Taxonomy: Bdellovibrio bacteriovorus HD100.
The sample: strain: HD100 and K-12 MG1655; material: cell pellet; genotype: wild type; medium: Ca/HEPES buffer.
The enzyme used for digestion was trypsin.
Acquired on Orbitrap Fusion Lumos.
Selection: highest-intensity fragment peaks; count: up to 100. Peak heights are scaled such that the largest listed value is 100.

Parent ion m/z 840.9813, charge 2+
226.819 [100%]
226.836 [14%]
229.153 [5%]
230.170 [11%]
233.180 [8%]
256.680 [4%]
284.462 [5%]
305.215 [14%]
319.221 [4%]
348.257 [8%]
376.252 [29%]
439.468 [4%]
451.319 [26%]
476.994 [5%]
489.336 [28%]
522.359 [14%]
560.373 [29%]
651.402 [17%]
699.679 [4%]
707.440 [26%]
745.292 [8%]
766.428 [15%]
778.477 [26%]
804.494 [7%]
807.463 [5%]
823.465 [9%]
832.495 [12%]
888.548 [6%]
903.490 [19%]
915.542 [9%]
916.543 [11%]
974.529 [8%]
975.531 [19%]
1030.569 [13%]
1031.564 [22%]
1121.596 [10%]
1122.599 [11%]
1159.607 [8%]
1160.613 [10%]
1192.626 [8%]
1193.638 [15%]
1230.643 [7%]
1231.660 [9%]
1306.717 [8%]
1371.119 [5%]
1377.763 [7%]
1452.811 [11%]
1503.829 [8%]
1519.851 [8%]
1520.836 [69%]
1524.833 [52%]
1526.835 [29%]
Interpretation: (tmtpro)-ALAFAHDEAK(tmtpro) (0.99)
Calculated mass: 1679.9492 Da | Precursor error: -0.7 ppm | Protein match: Uncharacterized protein (Bd2030, Q6MLI0) | Residues: 206-215 | Species: Bdellovibrio bacteriovorus | Neutral mass: 1679.948 Da
Identified fragments: 376.25 = b1; 560.37 = b3; 489.34 = b2; 778.48 = b5; 451.32 = y1; 707.44 = b4; 903.49 = y5; 651.40 = y3; 766.43 = y4; 305.22 = cleaved tag; 522.36 = y2; 1030.57 = b7; 1122.60 = y7 isotope; 1121.60 = y7; 1160.61 = b8 isotope; 915.54 = b6; 1159.61 = b8; 974.53 = y6; 1192.63 = y8; 348.26 = a1; 1230.64 = b9